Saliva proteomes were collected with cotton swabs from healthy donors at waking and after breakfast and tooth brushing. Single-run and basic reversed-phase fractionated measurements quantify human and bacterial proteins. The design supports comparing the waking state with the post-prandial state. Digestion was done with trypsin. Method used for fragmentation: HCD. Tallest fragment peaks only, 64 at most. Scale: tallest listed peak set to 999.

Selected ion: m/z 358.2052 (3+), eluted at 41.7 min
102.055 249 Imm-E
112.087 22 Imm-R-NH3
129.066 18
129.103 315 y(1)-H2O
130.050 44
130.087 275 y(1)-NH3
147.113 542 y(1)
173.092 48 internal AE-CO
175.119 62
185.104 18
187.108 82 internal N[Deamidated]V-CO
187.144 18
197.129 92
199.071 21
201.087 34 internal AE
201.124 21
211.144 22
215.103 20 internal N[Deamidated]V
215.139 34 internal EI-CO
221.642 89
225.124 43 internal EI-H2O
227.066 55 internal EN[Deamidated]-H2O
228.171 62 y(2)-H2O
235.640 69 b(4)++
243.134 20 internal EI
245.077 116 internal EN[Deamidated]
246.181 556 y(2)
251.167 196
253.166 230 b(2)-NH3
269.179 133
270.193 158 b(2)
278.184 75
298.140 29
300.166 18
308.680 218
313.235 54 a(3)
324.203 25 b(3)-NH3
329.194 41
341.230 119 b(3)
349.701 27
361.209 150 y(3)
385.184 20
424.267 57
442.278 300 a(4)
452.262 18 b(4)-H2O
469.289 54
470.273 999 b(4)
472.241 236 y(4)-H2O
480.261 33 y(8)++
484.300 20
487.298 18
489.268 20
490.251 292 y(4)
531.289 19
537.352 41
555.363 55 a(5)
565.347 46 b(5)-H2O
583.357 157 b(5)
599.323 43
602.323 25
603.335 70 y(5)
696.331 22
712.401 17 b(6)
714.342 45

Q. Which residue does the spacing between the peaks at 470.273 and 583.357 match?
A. The step is 113.084; leucine or isoleucine (L/I) has residue mass 113.084 and matches it.

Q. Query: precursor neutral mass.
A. 1071.594 Da = 3 × (m/z − 1.00728).

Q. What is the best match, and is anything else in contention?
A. LRAEIEN[Deamidated]VK (high, 99%)

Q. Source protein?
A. Keratin, type II cytoskeletal 2 oral (KRT76, Q01546), residues 411 to 419.